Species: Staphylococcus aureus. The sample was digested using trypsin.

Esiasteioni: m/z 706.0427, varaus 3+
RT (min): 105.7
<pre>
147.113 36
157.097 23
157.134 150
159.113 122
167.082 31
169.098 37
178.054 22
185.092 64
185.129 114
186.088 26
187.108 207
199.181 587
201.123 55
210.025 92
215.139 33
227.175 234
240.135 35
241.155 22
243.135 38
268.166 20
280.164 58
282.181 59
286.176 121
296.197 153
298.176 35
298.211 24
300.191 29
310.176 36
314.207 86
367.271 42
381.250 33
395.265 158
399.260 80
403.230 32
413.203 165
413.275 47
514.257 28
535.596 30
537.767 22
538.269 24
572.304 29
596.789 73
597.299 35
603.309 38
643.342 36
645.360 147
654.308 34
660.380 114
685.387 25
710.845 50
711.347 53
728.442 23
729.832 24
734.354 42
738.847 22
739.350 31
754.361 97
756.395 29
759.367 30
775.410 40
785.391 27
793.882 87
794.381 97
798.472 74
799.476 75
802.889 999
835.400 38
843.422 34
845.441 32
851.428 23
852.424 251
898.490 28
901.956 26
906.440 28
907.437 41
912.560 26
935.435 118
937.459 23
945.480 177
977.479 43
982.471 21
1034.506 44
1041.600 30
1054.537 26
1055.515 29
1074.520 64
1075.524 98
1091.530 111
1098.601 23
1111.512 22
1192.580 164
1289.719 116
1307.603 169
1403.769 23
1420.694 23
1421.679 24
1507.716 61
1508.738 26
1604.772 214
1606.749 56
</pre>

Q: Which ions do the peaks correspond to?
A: y1 147.113; internal-GV 157.097; internal-SV-CO 159.113; internal-PS-H2O 167.082; internal-SV-H2O 169.098; internal-PS 185.092; internal-SV 187.108; a2 199.181; internal-IS 201.123; b2 227.175; internal-SVV-H2O 268.166; internal-PSI-H2O 280.164; internal-ISV-H2O 282.181; internal-SVV 286.176; b3-H2O 296.197; internal-PSI 298.176; internal-ISV 300.191; b3 314.207; b4-H2O 395.265; internal-ISVV 399.260; internal-PSID 413.203; b4 413.275; y10²⁺ 596.789; y11²⁺ 654.308; y5 660.380; y12²⁺ 710.845; y12²⁺ M+1 711.347; y13²⁺ 754.361; y6 775.410; y14-H2O²⁺ 793.882; y14-NH3²⁺ 794.381; y14²⁺ 802.889; y15-H2O²⁺ 843.422; y15²⁺ 852.424; y16²⁺ 901.956; y7 935.435; y17²⁺ 945.480; y8 1034.506; y9 1091.530; y10 1192.580; y11 1307.603; y12 1420.694; y13 1507.716; y14 1604.772

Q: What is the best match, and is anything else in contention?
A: LISVVPSIDTGVC(cam)DQQTRK [99%]